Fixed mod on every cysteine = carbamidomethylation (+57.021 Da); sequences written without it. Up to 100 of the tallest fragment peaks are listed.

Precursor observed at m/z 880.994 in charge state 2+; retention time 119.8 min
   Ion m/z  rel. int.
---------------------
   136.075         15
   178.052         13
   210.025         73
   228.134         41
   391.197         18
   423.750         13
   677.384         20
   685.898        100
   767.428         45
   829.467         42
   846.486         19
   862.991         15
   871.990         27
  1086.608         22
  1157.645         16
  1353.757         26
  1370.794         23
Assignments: imm(Y) 136.08, b2 228.13, b3 391.20, y13-NH3^2+ 677.38, y13^2+ 685.90, y14^2+ 767.43, y7-NH3 829.47, y7 846.49, prec-H2O^2+ 871.99, y10-NH3 1086.61, y11-NH3 1157.65, y13-NH3 1353.76, y13 1370.79
Possible identities:
* LNYPVASGIPAFISRR (tentative, 60%)
* something unlisted (tentative, 40%)
Observed mass: 1759.973 Da

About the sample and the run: The study covers Leishmania tarentolae and Trypanosoma cruzi cruzi. Peptides were generated by digestion with trypsin. Instrument = Q Exactive.